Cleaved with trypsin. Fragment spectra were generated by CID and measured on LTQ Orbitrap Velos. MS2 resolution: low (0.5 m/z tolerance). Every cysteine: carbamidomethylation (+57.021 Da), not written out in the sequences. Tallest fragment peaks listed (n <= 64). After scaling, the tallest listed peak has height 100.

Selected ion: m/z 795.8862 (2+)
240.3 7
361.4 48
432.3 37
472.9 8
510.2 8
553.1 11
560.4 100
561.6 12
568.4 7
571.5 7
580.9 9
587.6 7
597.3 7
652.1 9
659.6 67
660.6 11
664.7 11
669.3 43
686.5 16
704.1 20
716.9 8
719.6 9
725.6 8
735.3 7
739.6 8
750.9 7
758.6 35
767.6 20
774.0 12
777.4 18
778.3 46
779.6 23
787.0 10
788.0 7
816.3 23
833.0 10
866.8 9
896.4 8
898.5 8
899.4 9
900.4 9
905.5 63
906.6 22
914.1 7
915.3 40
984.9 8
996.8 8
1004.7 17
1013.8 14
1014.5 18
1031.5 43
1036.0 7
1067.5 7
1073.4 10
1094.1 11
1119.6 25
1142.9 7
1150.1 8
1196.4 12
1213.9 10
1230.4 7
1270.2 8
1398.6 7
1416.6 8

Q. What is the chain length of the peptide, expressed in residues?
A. 14 amino acid residues.

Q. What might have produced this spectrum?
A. NANGDDVFVVQAWR
Confidence in the match: 0.99
Lower-ranked matches: n/a

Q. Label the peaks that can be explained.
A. 361.4 is y2 | 432.3 is y3 | 560.4 is y4 | 561.6 is y4 iso1 | 659.6 is y5 | 660.6 is y5 iso1 | 669.3 is b7-NH3 | 686.5 is b7 | 758.6 is y6 | 787.0 is precursor-H2O 2+ | 816.3 is b8-NH3 | 905.5 is y7 | 906.6 is y7 iso1 | 1004.7 is y8 | 1014.5 is b10-NH3 | 1031.5 is b10 | 1119.6 is y9 | 1398.6 is b13-H2O | 1416.6 is b13

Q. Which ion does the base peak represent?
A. For m/z 560.4, the assignment is y4: the last 4 residues (QAWR), charge 1+.

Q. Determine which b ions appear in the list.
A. b7, b10 and b13.

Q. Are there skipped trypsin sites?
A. It has none.